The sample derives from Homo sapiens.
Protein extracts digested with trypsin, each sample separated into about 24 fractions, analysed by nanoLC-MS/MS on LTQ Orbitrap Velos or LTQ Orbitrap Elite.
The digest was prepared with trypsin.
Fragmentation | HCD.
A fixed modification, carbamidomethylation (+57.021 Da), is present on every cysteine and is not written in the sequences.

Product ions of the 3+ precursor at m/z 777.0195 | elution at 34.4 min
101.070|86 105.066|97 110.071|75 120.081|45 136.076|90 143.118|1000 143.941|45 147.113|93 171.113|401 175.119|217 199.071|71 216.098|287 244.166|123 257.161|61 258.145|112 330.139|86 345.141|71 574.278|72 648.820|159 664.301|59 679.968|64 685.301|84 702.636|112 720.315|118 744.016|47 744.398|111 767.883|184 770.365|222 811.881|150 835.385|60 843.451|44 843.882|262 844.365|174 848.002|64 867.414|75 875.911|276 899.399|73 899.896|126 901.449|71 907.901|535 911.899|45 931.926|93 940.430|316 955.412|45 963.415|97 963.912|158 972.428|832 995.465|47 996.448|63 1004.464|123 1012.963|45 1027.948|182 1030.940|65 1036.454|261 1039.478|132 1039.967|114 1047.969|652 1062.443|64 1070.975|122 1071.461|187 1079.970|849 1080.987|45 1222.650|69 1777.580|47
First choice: GISQEQM(+15.99)NEFRASFNHFDR
Assignment confidence: 0.99
Alternative assignments: -
PTMs: oxidation on M7 | Bond coverage: 10 of 18 | From protein: Alpha-actinin-1 (ACTN1, P12814) | Organism: Homo sapiens | Measured neutral mass: 2328.037 Da | Order not fixed by the main ion series: G1-I2, N8-E9, F10-S13, F14-N15, H16-D18
Matched peaks:
y1: 175.119
y4: 574.278
y6: 835.385
y10++: 648.820
y12++: 770.365
y13++: 843.882
y14++: 907.901
y15++: 972.428
y16++: 1036.454
y17++: 1079.970
y17+++: 720.315
b2: 171.113
b3: 258.145
y13-CH4SO++: 811.881
y14-CH4SO++: 875.911
y14-NH3++: 899.399
y15-CH4SO++: 940.430
y15-H2O++: 963.415
y15-NH3++: 963.912
y16-NH3++: 1027.948
y17-CH4SO++: 1047.969
y17-H2O++: 1070.975
y17-NH3++: 1071.461
a2: 143.118
int(SQ): 216.098
int(SQE): 345.141
imm Q: 101.070
imm H: 110.071
imm F: 120.081
y14-NH3++ isotope: 899.896